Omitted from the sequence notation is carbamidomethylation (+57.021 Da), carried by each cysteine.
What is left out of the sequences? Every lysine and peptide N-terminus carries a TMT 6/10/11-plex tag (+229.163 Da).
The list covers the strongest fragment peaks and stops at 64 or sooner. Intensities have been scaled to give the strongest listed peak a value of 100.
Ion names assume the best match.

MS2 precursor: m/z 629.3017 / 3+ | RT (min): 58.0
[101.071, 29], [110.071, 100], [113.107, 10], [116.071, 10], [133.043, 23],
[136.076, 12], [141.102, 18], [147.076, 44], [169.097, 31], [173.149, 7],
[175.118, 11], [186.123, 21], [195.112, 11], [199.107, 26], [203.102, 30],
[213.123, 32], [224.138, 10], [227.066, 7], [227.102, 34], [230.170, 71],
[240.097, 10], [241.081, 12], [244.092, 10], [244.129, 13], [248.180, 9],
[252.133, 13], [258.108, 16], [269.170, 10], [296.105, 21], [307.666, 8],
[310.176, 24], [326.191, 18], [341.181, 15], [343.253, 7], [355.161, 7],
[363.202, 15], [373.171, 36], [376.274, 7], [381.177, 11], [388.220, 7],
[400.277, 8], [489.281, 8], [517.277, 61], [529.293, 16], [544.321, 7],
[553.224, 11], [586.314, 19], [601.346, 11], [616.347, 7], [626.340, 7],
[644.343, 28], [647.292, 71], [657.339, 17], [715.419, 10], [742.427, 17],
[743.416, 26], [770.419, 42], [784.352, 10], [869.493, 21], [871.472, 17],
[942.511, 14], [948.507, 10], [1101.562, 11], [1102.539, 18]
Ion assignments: imm(Q) = 101.07, imm(H) = 110.07, imm(C(cam)) = 133.04, y1 = 175.12, whole tag = 230.17, b1 = 343.25, a4 = 616.35, b4-H2O = 626.34, b4 = 644.34, y6 = 647.29, a5 = 715.42, b5 = 743.42, y7 = 784.35, b6 = 871.47, b7 = 942.51, b8 = 1102.54
Potential peptides: {"IEDGVQACHPTGCGR": "99%"}
Matched intensity: 35% | Bond coverage: 8 of 14 | Protein's organism: Equus caballus | Neutral mass: 1884.883 Da | Order not fixed by the main ion series: E2-G4, P10-G14

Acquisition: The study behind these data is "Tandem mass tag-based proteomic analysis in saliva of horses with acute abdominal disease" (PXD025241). The sample comes from Equus caballus. Experimental condition: material: saliva; mixed conditions: acute abdominal disease and healthy horses with pooled internal standard. The digestion used trypsin. Which instrument? Q Exactive Plus.